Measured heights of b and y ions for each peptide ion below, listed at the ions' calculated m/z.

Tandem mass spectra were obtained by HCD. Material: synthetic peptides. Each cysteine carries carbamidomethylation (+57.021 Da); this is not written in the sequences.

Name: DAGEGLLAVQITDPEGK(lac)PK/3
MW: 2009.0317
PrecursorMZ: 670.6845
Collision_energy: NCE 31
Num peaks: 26
147.113 20 y1
187.071 41 b2
244.093 30 b3
244.166 28 y2
364.203 40 y6++
373.135 7 b4
421.716 3 y7++
430.157 1 b5
444.282 3 y3
501.303 13 y4
528.782 2 y9++
543.241 12 b6
630.346 5 y5
642.346 2 y11++
656.325 14 b7
727.398 100 y6
826.430 6 b9
842.425 23 y7
943.473 35 y8
954.489 5 b10
1056.557 14 y9
1067.573 1 b11
1168.621 3 b12
1184.616 6 y10
1283.684 1 y11
1354.721 2 y12

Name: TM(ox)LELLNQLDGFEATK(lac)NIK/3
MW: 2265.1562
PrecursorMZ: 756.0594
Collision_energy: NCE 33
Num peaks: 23
147.113 31 y1
249.090 43 b2
260.197 11 y2
338.205 6 y5++
362.174 28 b3
373.724 3 y6++
374.240 40 y3
491.217 66 b4
574.356 40 y4
604.301 100 b5
675.404 62 y5
717.385 52 b6
718.375 20 y12++
746.441 95 y6
831.428 16 b7
875.483 96 y7
959.487 25 b8
1022.552 21 y8
1072.571 3 b9
1079.573 66 y9
1194.600 97 y10
1244.619 5 b11
1307.684 18 y11

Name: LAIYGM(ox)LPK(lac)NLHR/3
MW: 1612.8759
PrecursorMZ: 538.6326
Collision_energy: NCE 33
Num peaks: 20
175.119 19 y1
185.128 24 b2
298.213 5 b3
312.178 8 y2
418.741 24 y6++
425.262 2 y3
475.283 10 y7++
518.297 2 b5
539.305 2 y4
577.311 10 y9++
595.318 2 b10++
658.843 10 y10++
715.385 3 y11++
720.389 2 b12++
739.421 6 y5
836.474 100 y6
949.558 18 y7
1096.593 2 y8
1153.615 7 y9
1316.678 2 y10

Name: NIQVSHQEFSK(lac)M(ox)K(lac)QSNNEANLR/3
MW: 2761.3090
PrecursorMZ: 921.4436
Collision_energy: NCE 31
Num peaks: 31
175.119 25 y1
228.134 26 b2
288.203 16 y2
356.193 10 b3
402.246 22 y3
415.709 2 y7++
455.261 7 b4
473.283 15 y4
542.265 8 b9++
585.781 2 b10++
602.326 21 y5
623.313 7 y10++
716.369 25 y6
759.356 11 b12++
830.411 21 y7
859.414 2 b13++
917.444 100 y8
923.444 1 b14++
936.453 24 b8
1023.981 7 b16++
1042.489 1 y16++
1045.502 46 y9
1083.522 16 b9
1170.554 11 b10
1245.618 21 y10
1370.670 8 b11
1392.654 10 y11
1517.705 12 b12
1592.770 1 y12
1679.802 1 y13
1845.880 1 b14